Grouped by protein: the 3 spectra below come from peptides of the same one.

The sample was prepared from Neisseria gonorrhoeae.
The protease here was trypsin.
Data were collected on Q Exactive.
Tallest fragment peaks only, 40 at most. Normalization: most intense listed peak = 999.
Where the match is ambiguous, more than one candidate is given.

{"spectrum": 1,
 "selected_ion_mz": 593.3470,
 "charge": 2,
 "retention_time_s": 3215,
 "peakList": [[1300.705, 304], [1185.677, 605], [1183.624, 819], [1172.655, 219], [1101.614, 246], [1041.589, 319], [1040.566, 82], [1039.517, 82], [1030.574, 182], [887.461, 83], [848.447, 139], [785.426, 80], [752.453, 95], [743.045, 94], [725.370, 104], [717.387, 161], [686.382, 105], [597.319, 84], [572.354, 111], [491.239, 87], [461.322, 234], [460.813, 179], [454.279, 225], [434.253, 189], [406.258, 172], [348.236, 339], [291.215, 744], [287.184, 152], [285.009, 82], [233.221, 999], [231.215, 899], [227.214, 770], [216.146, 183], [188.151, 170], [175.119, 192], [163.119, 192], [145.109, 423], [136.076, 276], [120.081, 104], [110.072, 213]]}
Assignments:
120.081: F immonium
136.076: Y immonium
145.109: whole tag
188.151: a1+
216.146: b1+
287.184: b2+
291.215: y1+
348.236: y2+
406.258: a3+
434.253: b3+
461.322: y3+
572.354: y4-NH3+
597.319: b4+
725.370: b5+
Plausible peptides:
1. [iTRAQ4plex]-AAFYQLGK[iTRAQ4plex] 99%
Apparently also in the isolation window: [iTRAQ4plex]-AVEAGDK[iTRAQ4plex]AAAQAVYQESVK[iTRAQ4plex]/4 at m/z 592.58, with b8+ 1030.574, b9+ 1101.614, b10+ 1172.655, b11+ 1300.705

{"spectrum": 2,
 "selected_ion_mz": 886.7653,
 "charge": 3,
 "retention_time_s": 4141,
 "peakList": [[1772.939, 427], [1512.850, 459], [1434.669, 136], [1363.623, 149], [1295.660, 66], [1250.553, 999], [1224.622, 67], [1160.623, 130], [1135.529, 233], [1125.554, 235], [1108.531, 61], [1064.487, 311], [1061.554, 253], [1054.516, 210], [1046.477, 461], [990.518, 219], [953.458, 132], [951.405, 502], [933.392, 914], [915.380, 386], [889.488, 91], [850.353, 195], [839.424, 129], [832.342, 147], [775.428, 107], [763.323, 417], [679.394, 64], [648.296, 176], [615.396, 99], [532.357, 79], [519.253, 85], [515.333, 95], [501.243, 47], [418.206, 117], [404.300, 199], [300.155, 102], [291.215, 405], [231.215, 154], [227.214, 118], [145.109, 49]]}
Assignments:
145.109: whole tag
291.215: y1+
300.155: internal IAD
404.300: y2+
418.206: b3+
501.243: b4-H2O+
515.333: y3-NH3+
519.253: b4+
532.357: y3+
615.396: y4-CH4SO+
648.296: b5+
679.394: y4+
763.323: b6+
775.428: y5-CH4SO+
832.342: b7-H2O+
839.424: y5+
850.353: b7+
933.392: b8-H2O+
951.405: b8+
953.458: y6+
990.518: y7-CH4SO+
1046.477: b9-H2O+
1054.516: y7+
1061.554: y8-CH4SO+
1064.487: b9+
1108.531: y8-NH3+
1125.554: y8+
1135.529: b10+
1160.623: y9-CH4SO+
1224.622: y9+
1250.553: b11+
1295.660: y10+
1434.669: b13+
Plausible peptides:
1. [iTRAQ4plex]-SGETEDSTIADLAVATNC[Carbamidomethyl]M[Oxidation]QIK[iTRAQ4plex] 99%

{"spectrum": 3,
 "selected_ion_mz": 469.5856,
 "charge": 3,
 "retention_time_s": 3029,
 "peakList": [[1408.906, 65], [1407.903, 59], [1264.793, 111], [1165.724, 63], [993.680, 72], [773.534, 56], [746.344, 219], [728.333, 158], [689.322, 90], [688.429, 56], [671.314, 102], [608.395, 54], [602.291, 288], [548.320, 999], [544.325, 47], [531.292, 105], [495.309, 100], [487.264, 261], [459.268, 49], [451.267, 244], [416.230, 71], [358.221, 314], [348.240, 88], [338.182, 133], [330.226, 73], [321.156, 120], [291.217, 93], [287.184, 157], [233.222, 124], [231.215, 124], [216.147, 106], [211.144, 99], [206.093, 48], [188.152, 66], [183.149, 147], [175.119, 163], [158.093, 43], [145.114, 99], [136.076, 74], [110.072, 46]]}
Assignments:
136.076: Y immonium
158.093: y1-NH3+
175.119: y1+
183.149: internal LP-CO
188.152: a1+
211.144: internal LP
216.147: b1+
287.184: b2+
321.156: y2-NH3+
330.226: a3+
338.182: y2+
358.221: b3+
451.267: y3+
459.268: a4+
487.264: b4+
531.292: y4-NH3+
548.320: y4+
602.291: b5+
671.314: b6-H2O+
689.322: b6+
728.333: b7-H2O+
746.344: b7+
Plausible peptides:
1. [iTRAQ4plex]-AAAEDSGLPLYR 99%

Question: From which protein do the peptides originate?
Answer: Enolase (eno, Q5F8Z2).

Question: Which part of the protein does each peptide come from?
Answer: AAAEDSGLPLYR (121-132), SGETEDSTIADLAVATNCMQIK (367-388), AAFYQLGK (421-428).

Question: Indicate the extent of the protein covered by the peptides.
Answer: The peptides include 42 of the 428 residues of the protein (10%).